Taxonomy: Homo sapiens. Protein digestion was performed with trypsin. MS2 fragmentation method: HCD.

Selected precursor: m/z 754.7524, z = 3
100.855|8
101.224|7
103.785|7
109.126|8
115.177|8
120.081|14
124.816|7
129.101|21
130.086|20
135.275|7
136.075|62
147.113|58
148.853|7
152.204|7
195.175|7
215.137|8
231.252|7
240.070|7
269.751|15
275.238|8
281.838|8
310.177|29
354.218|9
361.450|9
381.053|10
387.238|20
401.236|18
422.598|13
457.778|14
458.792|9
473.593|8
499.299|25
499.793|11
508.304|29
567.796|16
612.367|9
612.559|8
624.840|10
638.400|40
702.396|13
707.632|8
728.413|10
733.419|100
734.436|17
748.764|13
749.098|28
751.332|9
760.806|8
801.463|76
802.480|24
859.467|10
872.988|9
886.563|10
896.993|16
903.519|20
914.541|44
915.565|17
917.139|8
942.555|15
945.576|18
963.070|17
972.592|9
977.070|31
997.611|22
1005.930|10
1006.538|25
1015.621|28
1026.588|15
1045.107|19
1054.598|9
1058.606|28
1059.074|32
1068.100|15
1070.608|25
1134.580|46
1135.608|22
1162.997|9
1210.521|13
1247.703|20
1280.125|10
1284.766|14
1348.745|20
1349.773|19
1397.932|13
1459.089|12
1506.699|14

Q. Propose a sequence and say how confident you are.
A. ISRLPAYLTIQM(ox)VRFFYK
Reliability: confident, 99%

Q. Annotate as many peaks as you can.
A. 120.081 is immonium F | 129.101 is y1-H2O | 130.086 is y1-NH3 | 136.075 is immonium Y | 147.113 is y1 | 310.177 is y2 | 401.236 is b7(2+) | 457.778 is b8(2+) | 499.299 is b9-H2O(2+) | 499.793 is b9-NH3(2+) | 508.304 is b9(2+) | 567.796 is y8(2+) | 638.400 is b6 | 702.396 is b12(2+) | 733.419 is precursor-CH4SO(3+) | 748.764 is precursor-H2O(3+) | 749.098 is precursor-H2O(3+) 13C | 801.463 is b7 | 859.467 is y6 | 896.993 is y14(2+) | 903.519 is b15(2+) | 914.541 is b8 | 1006.538 is y7 | 1134.580 is y8

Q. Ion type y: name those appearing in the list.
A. y1, y2, y6, y7, y8 and y14.

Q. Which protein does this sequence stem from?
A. Ubiquitin carboxyl-terminal hydrolase 14 (USP14, P54578), residues 317 to 334.

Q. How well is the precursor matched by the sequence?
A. The calculated m/z is 754.7538, so the error is -1.8 ppm.

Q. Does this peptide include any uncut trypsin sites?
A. 2 (after R3 and R14).